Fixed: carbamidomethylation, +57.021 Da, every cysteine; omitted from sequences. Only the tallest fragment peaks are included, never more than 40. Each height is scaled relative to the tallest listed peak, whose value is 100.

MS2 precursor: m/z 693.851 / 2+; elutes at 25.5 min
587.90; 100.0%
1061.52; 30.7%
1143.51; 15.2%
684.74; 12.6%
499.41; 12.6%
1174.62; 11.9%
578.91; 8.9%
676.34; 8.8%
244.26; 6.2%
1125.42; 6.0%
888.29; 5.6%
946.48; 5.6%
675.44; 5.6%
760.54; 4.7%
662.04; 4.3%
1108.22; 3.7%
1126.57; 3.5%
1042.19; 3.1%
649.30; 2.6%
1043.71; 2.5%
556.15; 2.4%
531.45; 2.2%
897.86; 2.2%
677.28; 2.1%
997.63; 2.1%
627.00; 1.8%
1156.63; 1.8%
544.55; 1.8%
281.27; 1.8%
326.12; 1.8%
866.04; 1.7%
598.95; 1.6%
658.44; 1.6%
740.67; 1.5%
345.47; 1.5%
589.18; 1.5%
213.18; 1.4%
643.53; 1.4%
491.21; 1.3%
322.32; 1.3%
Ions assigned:
  244.26 y2
  499.41 y5
  760.54 y7
  946.48 y9
  1061.52 y10
  531.45 y10++
  1174.62 y11
  587.90 y11++
  888.29 b8
  1143.51 b11
  578.91 y11-H2O++
  1125.42 b11-H2O
  684.74 precursor-H2O++
Peptide call: VIIN[Deamidated]GENM[Oxidation]PGTPK 99%
PTMs: deamidation on N4 and oxidation on M8
Explained intensity: 77%
Order not shown by the fragments: V1-I2, G5-E6, N7-M8, P9-T11, P12-K13

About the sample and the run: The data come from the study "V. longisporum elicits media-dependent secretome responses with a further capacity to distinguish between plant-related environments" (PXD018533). The biological material was derived from Verticillium longisporum. Recorded for this sample: strain: Vl43; material: culture supernatant (exoproteome); medium: simulated xylem medium; time: 4 days in test medium after 4 days pre-culture. Proteins were digested with trypsin. Mass spectrometer LTQ Orbitrap Velos, fragmentation CID. Fragments were measured at unit resolution, so match them within 0.5 m/z.